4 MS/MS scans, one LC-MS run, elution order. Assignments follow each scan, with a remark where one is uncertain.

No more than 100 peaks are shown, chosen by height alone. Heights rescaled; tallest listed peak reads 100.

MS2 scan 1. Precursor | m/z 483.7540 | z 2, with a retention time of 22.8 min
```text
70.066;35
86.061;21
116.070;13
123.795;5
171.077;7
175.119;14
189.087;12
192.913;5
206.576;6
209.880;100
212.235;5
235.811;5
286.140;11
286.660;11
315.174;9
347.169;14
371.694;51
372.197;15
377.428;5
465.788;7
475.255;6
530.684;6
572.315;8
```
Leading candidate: unassigned

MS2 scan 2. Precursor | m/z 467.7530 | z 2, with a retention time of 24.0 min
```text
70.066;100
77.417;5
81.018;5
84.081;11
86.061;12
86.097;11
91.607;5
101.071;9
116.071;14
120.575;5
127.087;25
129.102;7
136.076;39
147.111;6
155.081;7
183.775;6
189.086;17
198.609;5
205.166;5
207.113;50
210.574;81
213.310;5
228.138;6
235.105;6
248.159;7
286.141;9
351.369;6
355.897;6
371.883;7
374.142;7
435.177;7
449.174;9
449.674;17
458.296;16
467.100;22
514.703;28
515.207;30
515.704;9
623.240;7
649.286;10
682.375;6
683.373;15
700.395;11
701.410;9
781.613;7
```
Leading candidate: AYQNPITK
Confidence: 65%
Competing matches: other (confidence 35%)
Fragment assignments:
y1	147.111
y2	248.159
y4	458.296
y6	700.395
b2	235.105
y1-H2O	129.102
y6-H2O	682.375
y6-NH3	683.373
a2	207.113
imm. P	70.066
imm. K-NH3	84.081
imm. L/I	86.097
imm. Q	101.071
imm. Y	136.076

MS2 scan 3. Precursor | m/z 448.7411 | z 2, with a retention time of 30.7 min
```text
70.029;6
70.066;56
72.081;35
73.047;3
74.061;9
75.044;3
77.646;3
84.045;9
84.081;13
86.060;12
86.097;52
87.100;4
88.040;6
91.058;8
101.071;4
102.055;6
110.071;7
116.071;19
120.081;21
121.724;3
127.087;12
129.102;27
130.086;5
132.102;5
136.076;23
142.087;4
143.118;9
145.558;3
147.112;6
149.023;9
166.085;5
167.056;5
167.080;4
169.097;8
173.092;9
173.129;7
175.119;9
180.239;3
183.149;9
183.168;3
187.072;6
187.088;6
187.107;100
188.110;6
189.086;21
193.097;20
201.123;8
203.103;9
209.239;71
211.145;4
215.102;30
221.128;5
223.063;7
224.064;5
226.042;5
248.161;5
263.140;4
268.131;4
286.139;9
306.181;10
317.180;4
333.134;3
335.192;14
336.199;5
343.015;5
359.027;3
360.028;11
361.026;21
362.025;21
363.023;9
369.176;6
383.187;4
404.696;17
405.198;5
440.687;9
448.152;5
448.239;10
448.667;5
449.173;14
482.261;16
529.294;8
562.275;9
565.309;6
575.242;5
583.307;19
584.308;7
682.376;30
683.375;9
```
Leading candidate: DVVTFSTK
Confidence: 95%
Fragment assignments:
y1	147.112
y2	248.161
y3	335.192
y4	482.261
y5	583.307
y6	682.376
b2	215.102
y1-H2O	129.102
y1-NH3	130.086
y3-H2O	317.180
a1	88.040
a2	187.107
imm. V	72.081
imm. T	74.061
imm. K-NH3	84.081
imm. F	120.081
a2 M+1	188.110
y3 M+1	336.199
y5 M+1	584.308
y6 M+1	683.375

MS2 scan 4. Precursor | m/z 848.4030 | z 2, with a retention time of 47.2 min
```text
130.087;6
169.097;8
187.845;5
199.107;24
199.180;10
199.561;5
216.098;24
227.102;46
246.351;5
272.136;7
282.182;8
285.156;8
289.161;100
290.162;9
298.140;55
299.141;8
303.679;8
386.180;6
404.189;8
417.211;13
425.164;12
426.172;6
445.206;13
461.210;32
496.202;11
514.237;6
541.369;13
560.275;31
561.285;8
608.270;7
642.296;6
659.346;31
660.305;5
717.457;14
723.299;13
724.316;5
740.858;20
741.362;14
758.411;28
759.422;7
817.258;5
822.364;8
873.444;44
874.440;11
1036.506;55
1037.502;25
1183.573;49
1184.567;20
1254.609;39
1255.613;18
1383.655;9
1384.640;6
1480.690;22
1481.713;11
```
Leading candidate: unidentified

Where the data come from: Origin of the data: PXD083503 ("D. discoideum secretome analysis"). The material is from Dictyostelium discoideum. The study asks which proteins starved Dictyostelium discoideum amoebae secrete, to list candidate bacteriolytic effectors acting against Pseudomonas aeruginosa. Secreted proteins from a cell-free supernatant of starved cells were identified by LC-MS/MS in a single run. Experimental condition: material: culture supernatant (secretome); treatment: starvation; time: 6 h; medium: phosphate buffer-sorbitol with 100 µM CaCl2. Digest: trypsin. Measurements were performed with Q Exactive as the instrument.